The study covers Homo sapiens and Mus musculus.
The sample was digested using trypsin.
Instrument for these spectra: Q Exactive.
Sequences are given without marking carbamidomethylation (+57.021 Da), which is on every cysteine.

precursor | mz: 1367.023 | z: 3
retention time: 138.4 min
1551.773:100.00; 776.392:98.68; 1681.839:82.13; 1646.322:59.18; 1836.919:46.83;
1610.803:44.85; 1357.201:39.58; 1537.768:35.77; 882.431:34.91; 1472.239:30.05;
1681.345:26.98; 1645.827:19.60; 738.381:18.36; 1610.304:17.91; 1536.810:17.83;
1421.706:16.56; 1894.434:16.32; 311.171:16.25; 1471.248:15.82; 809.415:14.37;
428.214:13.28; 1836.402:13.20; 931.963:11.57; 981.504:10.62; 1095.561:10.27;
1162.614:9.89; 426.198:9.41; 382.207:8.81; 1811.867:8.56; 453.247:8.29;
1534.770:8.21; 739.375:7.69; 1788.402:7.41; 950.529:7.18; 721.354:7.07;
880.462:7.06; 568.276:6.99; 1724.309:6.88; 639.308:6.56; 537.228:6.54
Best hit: ALQDPNVAAFMVEPIQGEAGVVVPDPGYLMGVRELCTR
Chance of being right: 0.90
Molecular formula: C180H288N48O55S3
Intensity explained: 82%
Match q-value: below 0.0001
Taxon: Homo sapiens
Measured neutral mass: 4098.047 Da
Residues whose order the peaks leave open: A1-D4, P5-N6, F10-M11, P14-V21, P24-D25, P26-R38
Marked peaks: 311.17 = int(PNV) | 382.21 = int(PNVA) | 426.20 = int(DPNV) | 428.21 = b4 | 453.25 = int(PNVAA) | 639.31 = b6 | 721.35 = b7-NH3 | 738.38 = b7 | 776.39 = y13²⁺ | 809.42 = b8 | 880.46 = b9 | 882.43 = y15²⁺ | 931.96 = y16²⁺ | 981.50 = y17²⁺ | 1357.20 = y25²⁺ | 1421.71 = y26²⁺ | 1471.25 = y27²⁺ | 1534.77 = y13-NH3 | 1551.77 = y13 | 1610.30 = y29²⁺ | 1610.80 = y29²⁺ M+1 | 1645.83 = y30²⁺ | 1646.32 = y30²⁺ M+1 | 1681.35 = y31²⁺ | 1681.84 = y31²⁺ M+1 | 1836.40 = y34²⁺ | 1836.92 = y34²⁺ M+1